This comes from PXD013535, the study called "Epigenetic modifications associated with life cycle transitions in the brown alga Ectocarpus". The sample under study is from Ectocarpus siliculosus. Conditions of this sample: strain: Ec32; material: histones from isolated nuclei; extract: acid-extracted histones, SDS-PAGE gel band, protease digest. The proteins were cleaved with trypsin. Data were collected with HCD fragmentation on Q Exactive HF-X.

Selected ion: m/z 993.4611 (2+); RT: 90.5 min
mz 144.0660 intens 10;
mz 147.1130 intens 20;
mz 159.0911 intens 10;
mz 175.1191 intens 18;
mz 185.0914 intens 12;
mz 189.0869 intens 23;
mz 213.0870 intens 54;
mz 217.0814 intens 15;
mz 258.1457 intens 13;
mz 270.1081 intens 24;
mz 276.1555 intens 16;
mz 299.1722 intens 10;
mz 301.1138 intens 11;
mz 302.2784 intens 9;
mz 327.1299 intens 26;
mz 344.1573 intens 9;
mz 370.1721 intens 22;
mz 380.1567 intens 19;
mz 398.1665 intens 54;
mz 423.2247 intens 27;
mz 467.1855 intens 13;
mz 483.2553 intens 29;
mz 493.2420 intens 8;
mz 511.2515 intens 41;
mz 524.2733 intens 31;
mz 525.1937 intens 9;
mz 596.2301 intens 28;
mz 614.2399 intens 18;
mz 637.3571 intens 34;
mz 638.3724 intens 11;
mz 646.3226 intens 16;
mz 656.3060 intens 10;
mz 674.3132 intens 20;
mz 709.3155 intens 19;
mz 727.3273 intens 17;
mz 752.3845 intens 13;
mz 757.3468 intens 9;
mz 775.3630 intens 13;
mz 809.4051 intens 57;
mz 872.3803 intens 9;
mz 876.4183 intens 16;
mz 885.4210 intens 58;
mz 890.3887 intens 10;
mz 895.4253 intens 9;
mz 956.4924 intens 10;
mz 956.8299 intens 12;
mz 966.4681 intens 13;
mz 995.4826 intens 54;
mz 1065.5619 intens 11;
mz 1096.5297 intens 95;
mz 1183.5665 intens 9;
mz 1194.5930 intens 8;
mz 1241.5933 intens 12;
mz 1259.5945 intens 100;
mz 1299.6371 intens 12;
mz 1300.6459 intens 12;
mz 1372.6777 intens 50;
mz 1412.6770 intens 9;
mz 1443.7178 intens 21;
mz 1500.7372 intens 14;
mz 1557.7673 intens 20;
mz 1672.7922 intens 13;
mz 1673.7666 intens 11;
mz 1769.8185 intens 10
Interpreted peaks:
y1 147.1130
y2 276.1555
y3 423.2247
y4 524.2733
y5 637.3571
y6 752.3845
y7 809.4051
y8 995.4826
y9 1096.5297
y10 1259.5945
y11 1372.6777
y12 1443.7178
y13 1500.7372
y14 1557.7673
y15 1672.7922
y16 1769.8185
y16^2 885.4210
b2 217.0814
b7 614.2399
b8 727.3273
b9 890.3887
y2-H2O 258.1457
y10-H2O 1241.5933
y16-H2O^2 876.4183
b6-H2O 525.1937
b7-H2O 596.2301
b8-H2O 709.3155
b9-H2O 872.3803
a2 189.0869
internal PD-CO 185.0914
internal PD 213.0870
internal PDG 270.1081
internal GGAL 299.1722
internal DGGA 301.1138
internal PDGG 327.1299
internal PDGGA 398.1665
internal PDGGAL 511.2515
Imm-W 159.0911
First choice: DTPDGGALYTWGDLTFEK [almost certain, 99%]
Modifications: none | Mass error: +1.1 ppm | Share of listed intensity explained: 76% | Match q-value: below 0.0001 | From protein: Polymorphic outer membrane protein (Esi_0064_0066, D8LRB1) | Organism: Ectocarpus siliculosus | Neutral mass: 1984.908 Da | Residues the ladder does not order: D1-T2